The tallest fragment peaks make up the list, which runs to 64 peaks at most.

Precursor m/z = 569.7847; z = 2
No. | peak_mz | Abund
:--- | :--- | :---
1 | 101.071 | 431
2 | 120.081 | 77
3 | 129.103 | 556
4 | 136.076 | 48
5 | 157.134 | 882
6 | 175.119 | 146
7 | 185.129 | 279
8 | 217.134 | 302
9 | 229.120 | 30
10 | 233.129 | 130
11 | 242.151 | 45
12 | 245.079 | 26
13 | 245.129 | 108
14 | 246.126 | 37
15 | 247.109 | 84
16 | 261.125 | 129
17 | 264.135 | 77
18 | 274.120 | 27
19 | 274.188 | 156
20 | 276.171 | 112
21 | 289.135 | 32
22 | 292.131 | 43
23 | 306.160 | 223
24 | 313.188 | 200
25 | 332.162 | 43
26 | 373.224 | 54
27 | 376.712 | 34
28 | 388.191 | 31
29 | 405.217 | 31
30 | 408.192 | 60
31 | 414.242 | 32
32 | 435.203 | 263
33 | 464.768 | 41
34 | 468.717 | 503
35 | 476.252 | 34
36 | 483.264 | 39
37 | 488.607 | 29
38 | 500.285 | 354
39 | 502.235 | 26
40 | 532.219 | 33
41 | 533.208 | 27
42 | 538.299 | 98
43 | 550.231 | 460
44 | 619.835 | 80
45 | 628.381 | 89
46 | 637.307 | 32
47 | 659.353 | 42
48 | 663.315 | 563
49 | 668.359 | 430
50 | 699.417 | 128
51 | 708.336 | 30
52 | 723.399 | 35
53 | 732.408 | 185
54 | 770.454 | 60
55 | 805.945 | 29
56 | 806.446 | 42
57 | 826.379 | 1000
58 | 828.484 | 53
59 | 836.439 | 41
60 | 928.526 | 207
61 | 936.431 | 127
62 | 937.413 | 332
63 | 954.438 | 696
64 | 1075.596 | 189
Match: AIQYLDEMR
Est. probability: 99%
Modifications: none
Monoisotopic mass: 1137.5488 Da
Explained intensity: 61%
Cleavages seen: 7 of 8
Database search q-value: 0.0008
Precursor neutral mass: 1137.555 Da
Peptide ends: one end was not made by the enzyme
What each peak is: immonium Q at 101.071 | immonium Y at 136.076 | a2 at 157.134 | y1 at 175.119 | b2 at 185.129 | internal LD at 229.120 | internal IQ at 242.151 | internal DE at 245.079 | internal QY-28 at 264.135 | y2-17 at 289.135 | internal QY at 292.131 | y2 at 306.160 | b3 at 313.188 | y5(2+) at 332.162 | internal IQY at 405.217 | y3 at 435.203 | y7-18(2+) at 468.717 | b4 at 476.252 | y4-18 at 532.219 | y4-17 at 533.208 | y4 at 550.231 | y5 at 663.315 | y6 at 826.379 | y7-18 at 936.431 | y7-17 at 937.413 | y7 at 954.438

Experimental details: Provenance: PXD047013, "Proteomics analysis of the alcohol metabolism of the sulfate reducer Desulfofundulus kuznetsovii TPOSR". Sample: Desulfofundulus sp. TPOSR. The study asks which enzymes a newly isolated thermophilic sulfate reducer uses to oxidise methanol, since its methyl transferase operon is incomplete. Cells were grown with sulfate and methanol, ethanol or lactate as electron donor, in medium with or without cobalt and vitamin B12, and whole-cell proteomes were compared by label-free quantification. Sample details: strain: TPOSR (DSM 110707); genome: GCF_011393055.1; material: cells; treatment: lactate (20 mM) as electron donor; time: mid-exponential phase. Proteins were digested with trypsin. Run on Orbitrap Exploris 480, fragmented with HCD.